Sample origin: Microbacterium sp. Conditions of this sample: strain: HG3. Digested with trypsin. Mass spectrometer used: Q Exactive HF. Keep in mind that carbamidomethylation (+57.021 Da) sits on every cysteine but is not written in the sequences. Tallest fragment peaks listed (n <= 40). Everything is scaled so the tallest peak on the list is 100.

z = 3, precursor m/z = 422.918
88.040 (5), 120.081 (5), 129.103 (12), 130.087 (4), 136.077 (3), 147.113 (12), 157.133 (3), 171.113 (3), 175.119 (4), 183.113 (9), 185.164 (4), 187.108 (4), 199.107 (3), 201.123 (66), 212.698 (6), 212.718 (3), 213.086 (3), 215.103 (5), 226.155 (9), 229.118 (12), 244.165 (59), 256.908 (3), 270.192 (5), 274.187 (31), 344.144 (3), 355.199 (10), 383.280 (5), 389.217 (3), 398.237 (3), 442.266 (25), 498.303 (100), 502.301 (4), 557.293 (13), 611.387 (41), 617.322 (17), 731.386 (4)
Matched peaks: y_1 +K 147.113 | y_2 +P 244.165 | y_4 +PT 442.266 | y_5 +D 557.293 | b_2 +RL 270.192 | b_3 +I 383.280 | b_4 +D 498.303 | b_5 +I 611.387 | y_1-H2O 129.103 | y_1-NH3 130.087 | y_2-H2O 226.155 | int PT-CO 171.113 | int VD-CO 187.108 | int PT 199.107 | int ID-CO 201.123 | int DP 213.086 | int VD 215.103 | int ID 229.118 | immonium D 88.040
Peptide: RLIDIVDPTPK
ID confidence: very strong
Intensity explained: 77% | Cleavages seen: 8 of 10 | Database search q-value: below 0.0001 | Precursor neutral mass: 1265.732 Da